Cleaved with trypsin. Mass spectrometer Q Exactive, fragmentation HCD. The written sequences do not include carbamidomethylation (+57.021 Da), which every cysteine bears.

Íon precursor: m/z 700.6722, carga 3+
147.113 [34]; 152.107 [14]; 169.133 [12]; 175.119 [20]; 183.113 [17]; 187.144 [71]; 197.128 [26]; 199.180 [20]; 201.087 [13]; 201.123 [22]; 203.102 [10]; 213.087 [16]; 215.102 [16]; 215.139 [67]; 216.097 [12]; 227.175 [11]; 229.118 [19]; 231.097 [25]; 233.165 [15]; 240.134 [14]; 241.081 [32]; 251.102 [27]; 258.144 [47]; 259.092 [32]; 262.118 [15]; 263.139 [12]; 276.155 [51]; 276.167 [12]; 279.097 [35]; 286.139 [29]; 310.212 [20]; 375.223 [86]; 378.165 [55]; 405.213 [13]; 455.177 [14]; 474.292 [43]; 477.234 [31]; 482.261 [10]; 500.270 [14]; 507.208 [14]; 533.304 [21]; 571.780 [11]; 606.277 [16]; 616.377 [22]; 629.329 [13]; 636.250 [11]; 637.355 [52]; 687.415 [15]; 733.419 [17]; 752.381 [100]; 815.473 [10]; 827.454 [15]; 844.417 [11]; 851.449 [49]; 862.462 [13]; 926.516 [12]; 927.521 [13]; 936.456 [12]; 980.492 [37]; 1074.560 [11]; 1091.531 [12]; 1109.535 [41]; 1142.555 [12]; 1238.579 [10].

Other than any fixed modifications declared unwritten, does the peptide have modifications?
No modifications to list.

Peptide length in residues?
Number of residues: 18.

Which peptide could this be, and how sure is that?
#1 LSLGEFNTEEEVDYVVEK (prob. 0.99)

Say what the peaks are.
y1 (147.11), b2-H2O (183.11), b2 (201.12), TE-CO internal (203.10), TE-H2O internal (213.09), VD internal (215.10), NT internal (216.10), EV internal (229.12), TE internal (231.10), EE-H2O internal (241.08), DY-CO internal (251.10), y2-H2O (258.14), EE internal (259.09), FN internal (262.12), YV internal (263.14), y2 (276.16), DY internal (279.10), y3 (375.22), VDY internal (378.17), y4 (474.29), VDYV internal (477.23), b5-H2O (482.26), b5 (500.27), EVDY internal (507.21), b6-H2O (629.33), y5 (637.36), y6 (752.38), b8-H2O (844.42), y7 (851.45), y8 (980.49), y9-H2O (1091.53), y9 (1109.54), y10 (1238.58)

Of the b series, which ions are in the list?
b2 and b5.

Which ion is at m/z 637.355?
At m/z 637.355: y5, corresponding to the last 5 residues (YVVEK), charge 1+.

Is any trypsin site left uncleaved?
The peptide contains none.